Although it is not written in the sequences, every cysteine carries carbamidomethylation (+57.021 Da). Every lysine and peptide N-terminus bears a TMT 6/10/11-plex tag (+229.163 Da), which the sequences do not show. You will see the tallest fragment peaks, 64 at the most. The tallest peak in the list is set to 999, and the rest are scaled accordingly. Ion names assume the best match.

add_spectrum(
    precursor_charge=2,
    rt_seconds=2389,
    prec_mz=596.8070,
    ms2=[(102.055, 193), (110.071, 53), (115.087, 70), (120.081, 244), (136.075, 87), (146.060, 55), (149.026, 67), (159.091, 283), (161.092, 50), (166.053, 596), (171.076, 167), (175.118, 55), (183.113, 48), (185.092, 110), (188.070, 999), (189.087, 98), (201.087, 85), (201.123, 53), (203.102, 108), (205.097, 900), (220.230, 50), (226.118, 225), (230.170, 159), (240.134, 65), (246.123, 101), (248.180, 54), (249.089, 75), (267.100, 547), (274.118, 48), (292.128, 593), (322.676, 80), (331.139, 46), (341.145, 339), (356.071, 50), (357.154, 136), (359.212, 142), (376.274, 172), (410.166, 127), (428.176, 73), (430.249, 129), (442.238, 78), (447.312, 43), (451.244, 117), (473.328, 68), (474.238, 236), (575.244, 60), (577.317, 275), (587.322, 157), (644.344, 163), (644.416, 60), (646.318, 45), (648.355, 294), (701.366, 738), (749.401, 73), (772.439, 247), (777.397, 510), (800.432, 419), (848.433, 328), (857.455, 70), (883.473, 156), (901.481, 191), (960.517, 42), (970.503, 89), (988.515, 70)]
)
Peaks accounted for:
E immonium 102.055
W immonium 159.091
y(1) 205.097
intact tag 230.170
y(2)-H2O 274.118
y(2) 292.128
b(1) 359.212
b(2) 474.238
b(3) 587.322
b(4) 644.344
b(5) 701.366
a(6) 772.439
b(6) 800.432
b(7)-H2O 883.473
b(7) 901.481
a(8) 960.517
b(8)-H2O 970.503
b(8) 988.515
Proposed sequence: EDIGGVTSW, probability 0.99
Monoisotopic mass: 1191.5975 Da | Explained intensity: 40% | Source protein: Adenylosuccinate synthetase (purA, A0ABX6NJT5) | Stretches of unproven order: none

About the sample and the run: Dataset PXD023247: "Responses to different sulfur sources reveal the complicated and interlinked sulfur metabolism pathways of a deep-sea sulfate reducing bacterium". Derived from Oceanidesulfovibrio marinus. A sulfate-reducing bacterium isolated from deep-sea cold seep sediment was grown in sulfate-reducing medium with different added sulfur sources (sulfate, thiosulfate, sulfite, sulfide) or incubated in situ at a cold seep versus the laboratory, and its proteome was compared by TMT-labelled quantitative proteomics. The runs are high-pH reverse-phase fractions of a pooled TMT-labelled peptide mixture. Sample conditions: run type: fraction series; strain: CS1; material: cells. The proteins had been digested by trypsin. Acquisition details: instrument Q Exactive Plus, fragmentation HCD.